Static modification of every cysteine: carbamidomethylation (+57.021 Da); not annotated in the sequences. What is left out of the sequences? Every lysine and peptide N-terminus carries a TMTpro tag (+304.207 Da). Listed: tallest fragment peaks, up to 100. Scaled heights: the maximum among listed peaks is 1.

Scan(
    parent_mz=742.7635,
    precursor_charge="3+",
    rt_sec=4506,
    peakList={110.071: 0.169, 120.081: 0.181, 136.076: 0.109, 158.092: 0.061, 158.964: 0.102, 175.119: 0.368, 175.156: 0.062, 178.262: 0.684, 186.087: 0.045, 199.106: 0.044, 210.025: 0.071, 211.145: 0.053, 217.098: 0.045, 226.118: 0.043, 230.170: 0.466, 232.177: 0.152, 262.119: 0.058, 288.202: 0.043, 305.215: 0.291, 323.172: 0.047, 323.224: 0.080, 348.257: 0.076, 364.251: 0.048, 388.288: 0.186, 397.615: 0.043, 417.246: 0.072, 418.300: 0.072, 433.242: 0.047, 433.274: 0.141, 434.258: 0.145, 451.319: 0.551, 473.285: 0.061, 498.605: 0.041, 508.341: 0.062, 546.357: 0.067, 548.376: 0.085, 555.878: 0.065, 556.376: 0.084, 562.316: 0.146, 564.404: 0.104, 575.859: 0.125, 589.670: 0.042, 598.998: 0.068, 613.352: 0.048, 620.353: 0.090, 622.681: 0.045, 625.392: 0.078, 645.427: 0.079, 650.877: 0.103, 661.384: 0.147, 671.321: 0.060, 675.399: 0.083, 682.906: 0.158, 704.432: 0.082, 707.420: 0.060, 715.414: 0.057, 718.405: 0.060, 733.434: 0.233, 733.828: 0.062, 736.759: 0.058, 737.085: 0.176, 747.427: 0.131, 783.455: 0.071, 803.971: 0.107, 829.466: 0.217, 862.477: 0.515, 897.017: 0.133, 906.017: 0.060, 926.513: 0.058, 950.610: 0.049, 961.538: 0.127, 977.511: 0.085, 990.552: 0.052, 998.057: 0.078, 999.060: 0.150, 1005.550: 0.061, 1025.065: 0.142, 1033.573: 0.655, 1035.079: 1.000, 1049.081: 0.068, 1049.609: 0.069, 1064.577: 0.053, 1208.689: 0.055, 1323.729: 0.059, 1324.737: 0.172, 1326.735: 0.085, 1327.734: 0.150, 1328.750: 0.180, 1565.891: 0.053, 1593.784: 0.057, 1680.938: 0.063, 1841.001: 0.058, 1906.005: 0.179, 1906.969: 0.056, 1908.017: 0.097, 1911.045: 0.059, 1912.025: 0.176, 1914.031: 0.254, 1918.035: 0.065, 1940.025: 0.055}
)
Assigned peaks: 120.081 [imm(F)] | 158.092 [y1-NH3] | 175.119 [y1] | 288.202 [y2] | 305.215 [whole tag] | 434.258 [b1] | 473.285 [y4] | 562.316 [b2] | 575.859 [b5^2] | 620.353 [y5] | 625.392 [b6^2] | 661.384 [b3] | 682.906 [b7^2] | 704.432 [GKVD internal] | 718.405 [b4] | 733.434 [y6] | 736.759 [p-H2O^3] | 737.085 [p-NH3^3] | 747.427 [b8^2] | 783.455 [y11^2] | 803.971 [b9^2] | 862.477 [y7] | 897.017 [y13^2] | 906.017 [b11^2] | 961.538 [b12-NH3^2] | 977.511 [y8] | 1565.891 [y11]
Candidates:
1) EQVGKVDEIFGQLR (almost certain)
PTMs: only the fixed ones
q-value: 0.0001
Protein's organism: Mus musculus
Order not shown by the fragments: none

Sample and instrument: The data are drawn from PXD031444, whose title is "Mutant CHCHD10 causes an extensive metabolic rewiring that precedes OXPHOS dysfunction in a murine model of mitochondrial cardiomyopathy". The sample derives from Mus musculus. Digestion of the proteins employed trypsin. Fragment spectra were generated by HCD and measured on Orbitrap Fusion Lumos.